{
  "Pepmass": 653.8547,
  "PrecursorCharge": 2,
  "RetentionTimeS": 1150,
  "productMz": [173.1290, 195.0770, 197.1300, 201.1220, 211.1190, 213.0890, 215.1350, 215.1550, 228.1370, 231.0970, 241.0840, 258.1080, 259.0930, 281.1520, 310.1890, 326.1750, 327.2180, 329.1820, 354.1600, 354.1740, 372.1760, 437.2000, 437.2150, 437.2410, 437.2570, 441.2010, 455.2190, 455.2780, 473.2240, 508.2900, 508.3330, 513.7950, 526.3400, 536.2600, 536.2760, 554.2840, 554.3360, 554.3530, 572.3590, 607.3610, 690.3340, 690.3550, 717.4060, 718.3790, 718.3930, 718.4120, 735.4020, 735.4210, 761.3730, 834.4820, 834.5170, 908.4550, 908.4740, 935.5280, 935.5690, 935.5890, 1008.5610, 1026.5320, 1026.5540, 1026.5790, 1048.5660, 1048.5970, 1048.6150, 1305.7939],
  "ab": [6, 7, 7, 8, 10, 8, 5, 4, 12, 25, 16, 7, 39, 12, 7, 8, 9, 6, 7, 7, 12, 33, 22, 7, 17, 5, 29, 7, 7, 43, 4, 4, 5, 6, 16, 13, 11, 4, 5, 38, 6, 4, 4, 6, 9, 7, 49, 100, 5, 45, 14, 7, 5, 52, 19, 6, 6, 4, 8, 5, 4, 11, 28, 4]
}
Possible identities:
1) EELTVQVARVY: 99%
Mods: none; Formula: C58H95N15O19; Protein: Cilia- and flagella-associated protein 298 (CFAP298, P57076); Protein positions: 25-35; Neutral mass: 1305.695 Da
Peak identities:
- 281.1520: y2
- 437.2570: y3
- 508.2900: y4
- 607.3610: y5
- 735.4210: y6
- 834.4820: y7
- 935.5280: y8
- 1048.6150: y9
- 259.0930: b2
- 372.1760: b3
- 473.2240: b4
- 1026.5540: b9
- 718.3930: y6-NH3
- 241.0840: b2-H2O
- 354.1600: b3-H2O
- 455.2190: b4-H2O
- 554.2840: b5-H2O
- 1008.5610: b9-H2O
- 231.0970: a2
- 173.1290: internal TV-CO
- 201.1220: internal TV
- 329.1820: internal TVQ

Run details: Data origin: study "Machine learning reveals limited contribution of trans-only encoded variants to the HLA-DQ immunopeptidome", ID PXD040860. Source species: Homo sapiens. Recorded for this sample: run type: fraction series; strain: IHW09090; material: HLA-homozygous B lymphoblastoid cells; medium: RPMI with 15% fetal bovine serum and sodium pyruvate; extract: HLA-DQ-bound peptides (SPVL3 antibody affinity eluate); fraction: RP-HPLC fraction 21. Which protease was used? None; the peptides were measured undigested. Instrument for these spectra: TripleTOF 5600.